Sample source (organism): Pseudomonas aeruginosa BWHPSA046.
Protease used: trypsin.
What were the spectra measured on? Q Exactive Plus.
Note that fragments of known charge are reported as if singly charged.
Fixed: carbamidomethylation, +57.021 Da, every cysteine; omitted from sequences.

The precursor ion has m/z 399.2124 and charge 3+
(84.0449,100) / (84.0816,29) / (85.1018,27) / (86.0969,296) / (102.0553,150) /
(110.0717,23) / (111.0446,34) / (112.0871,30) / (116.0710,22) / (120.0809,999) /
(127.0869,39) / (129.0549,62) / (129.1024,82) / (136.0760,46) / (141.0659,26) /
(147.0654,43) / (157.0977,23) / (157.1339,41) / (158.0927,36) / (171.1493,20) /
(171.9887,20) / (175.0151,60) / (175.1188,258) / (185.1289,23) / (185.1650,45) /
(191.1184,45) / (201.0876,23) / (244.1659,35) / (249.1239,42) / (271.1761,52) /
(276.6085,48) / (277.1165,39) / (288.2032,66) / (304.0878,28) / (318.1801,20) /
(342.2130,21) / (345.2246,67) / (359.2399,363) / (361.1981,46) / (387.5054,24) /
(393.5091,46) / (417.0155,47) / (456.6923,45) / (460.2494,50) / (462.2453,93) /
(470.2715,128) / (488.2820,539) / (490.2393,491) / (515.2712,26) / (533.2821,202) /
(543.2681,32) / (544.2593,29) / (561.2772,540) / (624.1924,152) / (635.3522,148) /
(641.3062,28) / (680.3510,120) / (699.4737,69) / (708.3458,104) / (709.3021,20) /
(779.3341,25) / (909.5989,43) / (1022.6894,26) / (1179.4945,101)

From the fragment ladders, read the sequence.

The 3+ precursor ion, m/z 399.2124, has neutral mass 1194.615 Da.

y series, C-terminal end first, starting from the mass of water plus a proton (19.018):
y1 175.1188: +156.1010 = R
y2 288.2032: +113.0844 = L/I
y3 359.2399: +71.0367 = A
y4 488.2820: +129.0421 = E
y5 635.3522: +147.0702 = F
The gap from the last y ion to the whole peptide (MH+) is 560.27, which corresponds to an unread stretch

Beginning at a proton (1.007), read the b ions from the N-terminus:
b? 361.1981: +360.1908 = an unread stretch
b? 490.2393: +129.0412 = E
b? 561.2772: +71.0379 = A
b? 708.3458: +147.0686 = F

Reading, N- to C-terminus: <360.1908>EAFEALR (unresolved stretches are given as masses). Read L as L or I.

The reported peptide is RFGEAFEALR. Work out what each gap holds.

- RFG: calculated 360.191, observed 360.1908
Calculated mass 1194.615 Da; observed 1194.615 Da.

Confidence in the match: 99%
Peak assignments:
| m/z | ion |
|---|---|
| 84.0449 | imm E-H2O |
| 86.0969 | imm L/I |
| 102.0553 | imm E |
| 112.0871 | imm R-NH3 |
| 120.0809 | imm F |
| 157.1339 | int(AL-CO) |
| 158.0927 | y1-NH3 |
| 175.1188 | y1 |
| 185.1289 | int(AL) |
| 201.0876 | int(EA) |
| 249.1239 | int(FE-CO) |
| 271.1761 | y2-NH3 |
| 277.1165 | int(FE) |
| 288.2032 | y2 |
| 318.1801 | y5++ |
| 342.2130 | y3-NH3 |
| 359.2399 | y3 |
| 361.1981 | b3 |
| 462.2453 | a4 |
| 470.2715 | y4-H2O |
| 488.2820 | y4 |
| 490.2393 | b4 |
| 533.2821 | a5 |
| 543.2681 | b5-H2O |
| 561.2772 | b5 |
| 635.3522 | y5 |
| 680.3510 | a6 |
| 708.3458 | b6 |